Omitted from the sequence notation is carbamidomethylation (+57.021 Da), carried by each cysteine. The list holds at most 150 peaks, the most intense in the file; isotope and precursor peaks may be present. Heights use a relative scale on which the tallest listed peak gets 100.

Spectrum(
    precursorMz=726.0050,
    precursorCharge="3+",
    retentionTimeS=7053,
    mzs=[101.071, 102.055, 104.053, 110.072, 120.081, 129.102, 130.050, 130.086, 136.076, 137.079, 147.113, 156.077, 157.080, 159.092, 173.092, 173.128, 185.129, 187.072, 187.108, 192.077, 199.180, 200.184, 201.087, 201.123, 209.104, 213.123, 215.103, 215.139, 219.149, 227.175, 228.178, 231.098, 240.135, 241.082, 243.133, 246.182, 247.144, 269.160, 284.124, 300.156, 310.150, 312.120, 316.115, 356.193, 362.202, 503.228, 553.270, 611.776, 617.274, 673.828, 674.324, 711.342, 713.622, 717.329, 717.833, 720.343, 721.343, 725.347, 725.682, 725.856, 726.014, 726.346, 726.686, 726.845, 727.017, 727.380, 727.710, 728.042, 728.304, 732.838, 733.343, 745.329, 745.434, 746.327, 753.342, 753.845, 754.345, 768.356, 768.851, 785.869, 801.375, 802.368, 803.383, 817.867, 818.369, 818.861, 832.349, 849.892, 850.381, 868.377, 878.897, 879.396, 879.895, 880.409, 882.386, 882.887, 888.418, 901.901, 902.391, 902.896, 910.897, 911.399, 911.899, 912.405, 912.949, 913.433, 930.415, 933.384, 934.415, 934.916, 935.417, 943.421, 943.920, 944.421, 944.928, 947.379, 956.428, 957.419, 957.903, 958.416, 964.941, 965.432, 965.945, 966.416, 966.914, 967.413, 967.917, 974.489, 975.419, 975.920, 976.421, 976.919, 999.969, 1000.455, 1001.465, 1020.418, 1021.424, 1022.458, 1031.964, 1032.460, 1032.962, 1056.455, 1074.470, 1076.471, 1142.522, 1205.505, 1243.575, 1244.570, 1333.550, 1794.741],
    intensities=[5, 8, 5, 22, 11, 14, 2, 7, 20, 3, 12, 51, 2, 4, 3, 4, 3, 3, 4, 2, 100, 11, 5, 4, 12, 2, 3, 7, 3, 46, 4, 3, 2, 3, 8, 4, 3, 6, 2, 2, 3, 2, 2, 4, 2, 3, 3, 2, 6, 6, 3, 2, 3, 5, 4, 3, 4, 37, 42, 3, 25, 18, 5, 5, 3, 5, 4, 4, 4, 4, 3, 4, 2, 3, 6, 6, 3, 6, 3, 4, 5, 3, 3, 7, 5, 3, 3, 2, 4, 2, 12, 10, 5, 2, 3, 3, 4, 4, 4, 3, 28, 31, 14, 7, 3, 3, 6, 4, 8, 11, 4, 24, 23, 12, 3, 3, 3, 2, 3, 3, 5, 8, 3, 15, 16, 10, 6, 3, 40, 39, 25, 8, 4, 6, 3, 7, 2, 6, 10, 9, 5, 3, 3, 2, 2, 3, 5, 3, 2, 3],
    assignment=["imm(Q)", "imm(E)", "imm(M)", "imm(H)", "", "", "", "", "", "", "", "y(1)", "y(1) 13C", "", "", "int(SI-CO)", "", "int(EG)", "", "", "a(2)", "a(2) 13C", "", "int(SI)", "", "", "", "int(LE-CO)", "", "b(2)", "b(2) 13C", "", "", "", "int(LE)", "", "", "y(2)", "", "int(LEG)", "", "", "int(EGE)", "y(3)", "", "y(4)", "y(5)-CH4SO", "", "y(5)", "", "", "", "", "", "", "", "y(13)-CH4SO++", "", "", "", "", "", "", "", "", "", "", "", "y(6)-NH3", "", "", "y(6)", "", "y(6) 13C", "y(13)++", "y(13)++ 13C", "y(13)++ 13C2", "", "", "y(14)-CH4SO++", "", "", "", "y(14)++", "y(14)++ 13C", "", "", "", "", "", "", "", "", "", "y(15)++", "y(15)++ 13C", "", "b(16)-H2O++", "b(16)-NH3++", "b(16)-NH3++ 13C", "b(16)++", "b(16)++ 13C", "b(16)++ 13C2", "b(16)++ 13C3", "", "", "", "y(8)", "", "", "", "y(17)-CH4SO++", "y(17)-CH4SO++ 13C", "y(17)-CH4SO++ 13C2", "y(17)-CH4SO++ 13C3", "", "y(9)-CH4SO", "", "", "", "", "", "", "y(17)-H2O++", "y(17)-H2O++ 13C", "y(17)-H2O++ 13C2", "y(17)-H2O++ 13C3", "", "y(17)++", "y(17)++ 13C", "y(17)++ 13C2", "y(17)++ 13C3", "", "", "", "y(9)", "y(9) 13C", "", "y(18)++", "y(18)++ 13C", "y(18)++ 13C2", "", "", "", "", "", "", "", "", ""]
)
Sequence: LLEGEESRLESGMQNM(+15.99)SIH (almost certain)
Modifications: oxidation on M16 | Formula: C88H146N26O34S2 | Monoisotopic mass: 2174.9936 Da | Precursor mass error: -0.2 ppm | Matched intensity: 59% | Bonds covered: 13 of 18 | Organism: Homo sapiens | Observed mass: 2174.993 Da

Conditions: The sample is from Homo sapiens. Ion dissociation was performed by HCD.